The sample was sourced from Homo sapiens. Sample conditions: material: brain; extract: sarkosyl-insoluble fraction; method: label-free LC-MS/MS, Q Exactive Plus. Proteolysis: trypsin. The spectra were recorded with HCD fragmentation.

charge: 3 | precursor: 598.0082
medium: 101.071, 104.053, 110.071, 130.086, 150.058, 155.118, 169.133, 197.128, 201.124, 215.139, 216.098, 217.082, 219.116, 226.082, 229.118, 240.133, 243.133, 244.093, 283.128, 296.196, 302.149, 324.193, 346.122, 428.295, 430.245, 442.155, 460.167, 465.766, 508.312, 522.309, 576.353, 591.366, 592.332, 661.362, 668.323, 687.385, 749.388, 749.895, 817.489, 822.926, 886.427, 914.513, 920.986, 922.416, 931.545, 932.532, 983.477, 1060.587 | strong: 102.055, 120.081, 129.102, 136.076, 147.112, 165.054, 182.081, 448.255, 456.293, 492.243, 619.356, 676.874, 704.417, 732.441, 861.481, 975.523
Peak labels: Imm-Q = 101.071, Imm-E = 102.055, Imm-F = 120.081, y1-H2O = 129.102, y1-NH3 = 130.086, Imm-Y = 136.076, y1 = 147.112, internal LS = 201.124, internal LE-CO = 215.139, internal EN-CO = 216.098, internal EN-H2O = 226.082, internal LE = 243.133, internal EN = 244.093, internal PGF = 302.149, a4 = 428.295, y4-H2O = 430.245, y4 = 448.255, b4 = 456.293, y5 = 576.353, prec-NH3+++ = 592.332, b5 = 619.356, y6-NH3 = 687.385, y6 = 704.417, b6 = 732.441, y7 = 817.489, b7 = 861.481, y8-NH3 = 914.513, y8 = 931.545, b8 = 975.523, y9 = 1060.587
Putative peptide: RLSVYLENLQKPGFK (0.99)
Chemical formula: C83H134N22O22
Calculated mass: 1791.0043 Da
Precursor mass error: -0.9 ppm
Matched intensity: 60%
Bond coverage: 9 of 14
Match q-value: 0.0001
Taxon: Homo sapiens
Measured neutral mass: 1791.003 Da